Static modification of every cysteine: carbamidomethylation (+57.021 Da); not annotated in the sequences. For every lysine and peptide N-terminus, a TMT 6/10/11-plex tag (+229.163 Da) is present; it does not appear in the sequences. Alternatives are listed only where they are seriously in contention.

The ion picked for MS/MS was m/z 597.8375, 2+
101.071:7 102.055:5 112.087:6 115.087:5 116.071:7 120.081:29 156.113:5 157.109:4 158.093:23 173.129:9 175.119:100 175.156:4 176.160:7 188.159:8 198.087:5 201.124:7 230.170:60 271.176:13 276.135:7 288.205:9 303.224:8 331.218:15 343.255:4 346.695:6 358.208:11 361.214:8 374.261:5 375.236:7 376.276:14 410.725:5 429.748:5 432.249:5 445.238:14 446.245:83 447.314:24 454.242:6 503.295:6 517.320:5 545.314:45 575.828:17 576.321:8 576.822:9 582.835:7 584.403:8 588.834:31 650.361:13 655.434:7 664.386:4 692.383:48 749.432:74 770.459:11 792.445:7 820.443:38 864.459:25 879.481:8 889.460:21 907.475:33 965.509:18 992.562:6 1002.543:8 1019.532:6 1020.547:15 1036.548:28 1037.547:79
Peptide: TDVFQSLR
Confidence: near certain
Modifications: only the fixed ones
Formula: C50[13C]4H88N13[15N]O16
Calculated monoisotopic mass: 1193.6607 Da
Matched intensity: 68%
Bonds covered: 7 of 7
Protein: Cytoplasmic FMR1-interacting protein 2 (Cyfip2, Q5SQX6)
Position in protein: 990-997
Order not fixed by the main ion series: none
Peaks accounted for: y1 +R (175.119), y2 +L (288.205), y3 +S (375.236), y4 +Q (503.295), y5 +F (650.361), y6 +V (749.432), y7 +D (864.459), b1 +T (331.218), b2 +D (446.245), b3 +V (545.314), b4 +F (692.383), b5 +Q (820.443), b6 +S (907.475), y1-H2O (157.109), y1-NH3 (158.093), y2-NH3 (271.176), y3-NH3 (358.208), b6-H2O (889.460), b7-H2O (1002.543), a1 (303.224), a3 (517.320), a4 (664.386), a5 (792.445), a6 (879.481), prec-H2O++ (588.834), int. SL-CO (173.129), int. SL (201.124), int. FQ (276.135), immonium Q (101.071), immonium R-NH3 (112.087), immonium F (120.081), whole tag (230.170)

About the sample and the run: Sampled organism(s): Mus musculus. The digesting enzyme was trypsin. The mass spectrometer used for acquisition was Q Exactive.